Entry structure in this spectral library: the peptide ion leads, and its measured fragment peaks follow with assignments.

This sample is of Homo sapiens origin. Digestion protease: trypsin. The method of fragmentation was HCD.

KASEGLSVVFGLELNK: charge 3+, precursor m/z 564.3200
• Mz = 820.461 intensity = 100 id = y7
• Mz = 772.425 intensity = 97 id = b8
• Mz = 120.081 intensity = 97 id = Imm-F
• Mz = 673.383 intensity = 84
• Mz = 559.353 intensity = 73
• Mz = 597.409 intensity = 71
• Mz = 136.076 intensity = 68
• Mz = 973.536 intensity = 65
• Mz = 672.432 intensity = 63
• Mz = 446.263 intensity = 58
• Mz = 270.108 intensity = 51
• Mz = 129.103 intensity = 50 id = y1-H2O
• Mz = 765.379 intensity = 46
• Mz = 871.496 intensity = 46 id = b9
• Mz = 858.512 intensity = 41
• Mz = 260.197 intensity = 41
• Mz = 417.146 intensity = 37
• Mz = 428.194 intensity = 36
• Mz = 754.412 intensity = 35 id = b8-H2O
• Mz = 261.157 intensity = 33 id = y2
• Mz = 704.332 intensity = 32
• Mz = 147.114 intensity = 32 id = y1
• Mz = 155.082 intensity = 32
• Mz = 201.124 intensity = 30
• Mz = 127.088 intensity = 28
• Mz = 655.347 intensity = 28 id = b7-H2O
• Mz = 733.878 intensity = 27
• Mz = 199.181 intensity = 27
• Mz = 159.092 intensity = 27
• Mz = 532.248 intensity = 27
• Mz = 219.150 intensity = 26
• Mz = 267.157 intensity = 26
• Mz = 175.120 intensity = 23
• Mz = 765.871 intensity = 23
• Mz = 896.466 intensity = 22
• Mz = 733.396 intensity = 14
• Mz = 616.364 intensity = 14 id = y5
• Mz = 541.280 intensity = 14
• Mz = 786.389 intensity = 14
• Mz = 919.529 intensity = 13 id = y8
• Mz = 346.108 intensity = 13
• Mz = 534.233 intensity = 13
• Mz = 503.284 intensity = 13 id = y4
• Mz = 586.322 intensity = 13 id = b6
• Mz = 110.072 intensity = 12
• Mz = 227.176 intensity = 12
• Mz = 374.243 intensity = 12 id = y3
• Mz = 258.125 intensity = 12
• Mz = 171.113 intensity = 12
• Mz = 213.087 intensity = 12
• Mz = 535.800 intensity = 11
• Mz = 333.167 intensity = 11
• Mz = 1010.497 intensity = 11
• Mz = 662.361 intensity = 11
• Mz = 456.190 intensity = 11
• Mz = 656.336 intensity = 10
• Mz = 781.531 intensity = 10
• Mz = 239.090 intensity = 10
• Mz = 185.129 intensity = 10
• Mz = 413.242 intensity = 10 id = int. GLEL
• Mz = 948.552 intensity = 10
• Mz = 303.180 intensity = 10
• Mz = 631.325 intensity = 10
• Mz = 410.734 intensity = 10 id = y7++
Est. probability: 0.99

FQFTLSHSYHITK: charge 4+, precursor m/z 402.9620
• Mz = 120.082 intensity = 100 id = Imm-F
• Mz = 324.916 intensity = 20
• Mz = 248.162 intensity = 14 id = y2
• Mz = 486.751 intensity = 14 id = y8++
• Mz = 443.233 intensity = 12 id = y7++
• Mz = 165.103 intensity = 12
• Mz = 231.114 intensity = 12 id = int. FT-H2O
• Mz = 110.072 intensity = 11 id = Imm-H
• Mz = 593.817 intensity = 9 id = y10++
• Mz = 187.145 intensity = 9 id = int. TL-CO
• Mz = 748.403 intensity = 8 id = y6
• Mz = 543.293 intensity = 8 id = y9++
• Mz = 276.137 intensity = 8 id = b2
• Mz = 221.130 intensity = 6 id = y5+++
• Mz = 176.108 intensity = 6
• Mz = 147.114 intensity = 6 id = y1
• Mz = 259.109 intensity = 6 id = b2-NH3
• Mz = 129.103 intensity = 6 id = y1-H2O
• Mz = 225.098 intensity = 6 id = int. SH
• Mz = 388.165 intensity = 5 id = int. HSY
• Mz = 130.087 intensity = 5 id = y1-NH3
• Mz = 434.231 intensity = 5 id = y7-H2O++
• Mz = 186.093 intensity = 5
• Mz = 477.747 intensity = 4 id = y8-H2O++
• Mz = 482.250 intensity = 4
• Mz = 342.926 intensity = 4
• Mz = 230.152 intensity = 4 id = y2-H2O
• Mz = 361.246 intensity = 3 id = y3
• Mz = 476.248 intensity = 3
• Mz = 725.340 intensity = 3
• Mz = 396.214 intensity = 3 id = y10+++
• Mz = 584.813 intensity = 3 id = y10-H2O++
• Mz = 248.140 intensity = 2 id = a2
• Mz = 973.498 intensity = 2
• Mz = 248.917 intensity = 2
• Mz = 131.050 intensity = 2
• Mz = 972.503 intensity = 2 id = y8
• Mz = 360.158 intensity = 2
• Mz = 498.305 intensity = 2 id = y4
• Mz = 215.140 intensity = 2 id = int. TL
• Mz = 481.920 intensity = 2
• Mz = 534.292 intensity = 2 id = y9-H2O++
• Mz = 413.696 intensity = 2
• Mz = 826.387 intensity = 1
• Mz = 242.083 intensity = 1
• Mz = 661.368 intensity = 1 id = y5
• Mz = 469.233 intensity = 1
• Mz = 251.151 intensity = 1 id = int. HI
• Mz = 501.250 intensity = 1 id = int. SYHI
• Mz = 290.928 intensity = 1
• Mz = 542.259 intensity = 1
• Mz = 528.260 intensity = 1
• Mz = 208.940 intensity = 1
• Mz = 612.257 intensity = 1
• Mz = 585.306 intensity = 1 id = y10-NH3++
• Mz = 280.890 intensity = 1
• Mz = 301.131 intensity = 1 id = int. YH
• Mz = 405.195 intensity = 1 id = b3-H2O
• Mz = 1300.825 intensity = 1
• Mz = 473.237 intensity = 1
• Mz = 468.740 intensity = 1
• Mz = 885.473 intensity = 1
• Mz = 464.234 intensity = 1
• Mz = 249.125 intensity = 1 id = int. FT
Est. probability: 0.99

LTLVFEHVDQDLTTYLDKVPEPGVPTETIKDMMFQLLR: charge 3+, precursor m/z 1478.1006
• Mz = 1116.086 intensity = 100 id = b19++
• Mz = 1101.573 intensity = 87 id = y19++
• Mz = 1722.900 intensity = 71 id = y14
• Mz = 2202.124 intensity = 67 id = y19
• Mz = 988.525 intensity = 66 id = y17++
• Mz = 939.525 intensity = 46 id = b8
• Mz = 1215.653 intensity = 44 id = y21++ iso1
• Mz = 1054.551 intensity = 34 id = b9
• Mz = 938.498 intensity = 33 id = y7
• Mz = 1747.896 intensity = 33 id = b31++
• Mz = 840.461 intensity = 30 id = b7
• Mz = 861.954 intensity = 30 id = y14++
• Mz = 1355.707 intensity = 28 id = b24++
• Mz = 1297.642 intensity = 28 id = b11
• Mz = 1976.049 intensity = 28 id = y17
• Mz = 2004.020 intensity = 28 id = b17
• Mz = 1215.160 intensity = 26 id = y21++
• Mz = 1229.142 intensity = 26 id = b21++
• Mz = 1107.079 intensity = 23 id = b19-H2O++
• Mz = 1690.379 intensity = 23 id = b30++
• Mz = 310.213 intensity = 23 id = b3-H2O
• Mz = 1410.738 intensity = 21 id = b12
• Mz = 129.103 intensity = 20
• Mz = 1511.782 intensity = 19 id = b13
• Mz = 1182.626 intensity = 18 id = b10
• Mz = 1978.010 intensity = 17
• Mz = 1151.106 intensity = 17 id = y20++
• Mz = 480.248 intensity = 16 id = int. PEPGV
• Mz = 1053.532 intensity = 15 id = y8
• Mz = 1747.384 intensity = 13 id = y30++
• Mz = 2231.174 intensity = 13 id = b19
• Mz = 1181.630 intensity = 13 id = y9
• Mz = 2005.963 intensity = 13
• Mz = 1889.965 intensity = 12
• Mz = 1568.340 intensity = 11 id = y27++
• Mz = 2214.119 intensity = 11 id = b19-NH3
• Mz = 175.120 intensity = 11 id = y1
• Mz = 788.909 intensity = 11
• Mz = 812.470 intensity = 11 id = a7
• Mz = 244.130 intensity = 11 id = int. DK
• Mz = 1244.310 intensity = 11
• Mz = 328.224 intensity = 11 id = b3
• Mz = 797.912 intensity = 11 id = b14-H2O++
• Mz = 1472.098 intensity = 11 id = p-H2O+++
• Mz = 427.293 intensity = 10 id = b4
• Mz = 1463.747 intensity = 10
• Mz = 1395.751 intensity = 10 id = y11
• Mz = 1888.940 intensity = 9 id = b16
• Mz = 1775.876 intensity = 9 id = b15
• Mz = 1612.857 intensity = 9
• Mz = 2233.214 intensity = 9
• Mz = 1336.346 intensity = 9
• Mz = 226.120 intensity = 8
• Mz = 1626.843 intensity = 8
• Mz = 254.151 intensity = 8 id = int. PGV
• Mz = 822.445 intensity = 8 id = b7-H2O
• Mz = 136.076 intensity = 8 id = Imm-Y
• Mz = 2302.248 intensity = 8
• Mz = 879.444 intensity = 8 id = b15-H2O++
• Mz = 2213.174 intensity = 8 id = b19-H2O
• Mz = 197.129 intensity = 8 id = b2-H2O
• Mz = 1292.649 intensity = 7
• Mz = 1865.441 intensity = 7 id = y32++
• Mz = 649.325 intensity = 7 id = b11++
Est. probability: 0.99

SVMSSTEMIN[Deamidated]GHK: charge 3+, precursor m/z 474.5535
• Mz = 159.114 intensity = 100 id = a2
• Mz = 187.109 intensity = 20 id = b2
• Mz = 551.297 intensity = 15
• Mz = 700.347 intensity = 12 id = y6
• Mz = 682.337 intensity = 11
• Mz = 438.211 intensity = 10 id = y4-H2O
• Mz = 1017.473 intensity = 9 id = y9
• Mz = 191.086 intensity = 8 id = int. MS-CO
• Mz = 1104.505 intensity = 8 id = y10
• Mz = 456.223 intensity = 8 id = y4
• Mz = 829.391 intensity = 7 id = y7
• Mz = 114.092 intensity = 7
• Mz = 569.308 intensity = 7 id = y5
• Mz = 930.437 intensity = 7 id = y8
• Mz = 341.195 intensity = 6 id = y3
• Mz = 219.081 intensity = 6 id = int. MS
• Mz = 235.076 intensity = 6
• Mz = 129.103 intensity = 6 id = y1-H2O
• Mz = 146.064 intensity = 5
• Mz = 552.756 intensity = 5 id = y10++
• Mz = 547.275 intensity = 5
• Mz = 811.378 intensity = 5 id = y7-H2O
• Mz = 618.274 intensity = 5 id = y11++
• Mz = 508.234 intensity = 5
• Mz = 377.196 intensity = 5
• Mz = 617.267 intensity = 4
• Mz = 999.463 intensity = 4 id = y9-H2O
• Mz = 912.429 intensity = 4 id = y8-H2O
• Mz = 288.103 intensity = 4
• Mz = 552.308 intensity = 4
• Mz = 147.114 intensity = 4 id = y1
• Mz = 698.331 intensity = 4
• Mz = 204.136 intensity = 4
• Mz = 264.111 intensity = 3
• Mz = 634.336 intensity = 3
• Mz = 171.077 intensity = 3
• Mz = 258.110 intensity = 3
• Mz = 763.368 intensity = 3
• Mz = 136.076 intensity = 3
• Mz = 585.269 intensity = 3
• Mz = 231.099 intensity = 3 id = int. TE
• Mz = 434.191 intensity = 3
• Mz = 827.376 intensity = 3
• Mz = 207.081 intensity = 3
• Mz = 1015.459 intensity = 3
• Mz = 319.163 intensity = 3
• Mz = 465.723 intensity = 3 id = y8++
• Mz = 551.747 intensity = 3
• Mz = 1086.496 intensity = 3 id = y10-H2O
• Mz = 292.106 intensity = 2
• Mz = 608.262 intensity = 2
• Mz = 456.718 intensity = 2 id = y8-H2O++
• Mz = 423.201 intensity = 2 id = int. IN[Deamidated]GH
• Mz = 143.082 intensity = 2
• Mz = 310.116 intensity = 2 id = int. N[Deamidated]GH
• Mz = 500.242 intensity = 2
• Mz = 110.072 intensity = 2 id = Imm-H
• Mz = 334.144 intensity = 2
• Mz = 793.371 intensity = 2
• Mz = 240.099 intensity = 2
• Mz = 533.289 intensity = 2
• Mz = 284.173 intensity = 2 id = y2
• Mz = 129.067 intensity = 2
• Mz = 951.454 intensity = 2
Est. probability: 0.99